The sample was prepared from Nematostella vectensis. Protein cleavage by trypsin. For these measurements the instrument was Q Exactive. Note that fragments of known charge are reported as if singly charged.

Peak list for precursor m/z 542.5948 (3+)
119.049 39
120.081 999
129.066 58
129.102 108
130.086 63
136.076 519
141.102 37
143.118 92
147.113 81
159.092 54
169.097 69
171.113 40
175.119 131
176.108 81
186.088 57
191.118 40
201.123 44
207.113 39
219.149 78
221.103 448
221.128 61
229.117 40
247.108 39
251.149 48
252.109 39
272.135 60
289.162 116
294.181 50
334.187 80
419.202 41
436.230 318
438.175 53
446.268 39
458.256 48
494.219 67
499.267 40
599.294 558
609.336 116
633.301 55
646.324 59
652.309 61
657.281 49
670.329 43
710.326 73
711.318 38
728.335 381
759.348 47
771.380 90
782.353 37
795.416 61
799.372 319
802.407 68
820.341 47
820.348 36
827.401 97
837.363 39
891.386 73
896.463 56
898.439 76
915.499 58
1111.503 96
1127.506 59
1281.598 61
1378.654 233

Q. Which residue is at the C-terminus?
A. Arginine, i.e. R.

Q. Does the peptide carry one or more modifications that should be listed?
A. No, none to report.

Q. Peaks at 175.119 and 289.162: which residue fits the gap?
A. The step is 114.043; asparagine (N) has residue mass 114.043 and matches it.

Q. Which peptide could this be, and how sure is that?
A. {"FTIHNGEVEYFNR": 0.99}

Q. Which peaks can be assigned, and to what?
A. {"120.081": "Imm-F", "599.294": "y4+", "136.076": "Imm-Y", "728.335": "y5+", "799.372": "b7+", "436.230": "y3+", "175.119": "y1+", "289.162": "y2+", "827.401": "y6+", "771.380": "a7+", "898.439": "b8+", "710.326": "y5-H2O+", "221.128": "a2+", "272.135": "y2-NH3+", "1127.506": "y9+", "438.175": "internal HNGE", "251.149": "internal IH", "201.123": "internal EV-CO", "670.329": "b6+", "419.202": "y3-NH3+", "229.117": "internal EV", "499.267": "b4+", "252.109": "internal HN", "782.353": "b7-NH3+"}

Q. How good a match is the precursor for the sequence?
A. The m/z should be 542.5951 in theory, so the error is -0.5 ppm.

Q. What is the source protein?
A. Uncharacterized protein (NEMVEDRAFT_v1g241065, A7RVX8), residues 64 to 76; it is shared, with other genes numbering 1.

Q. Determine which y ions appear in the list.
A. y1, y2, y3, y4, y5, y6 and y9.

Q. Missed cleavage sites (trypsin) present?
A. None present.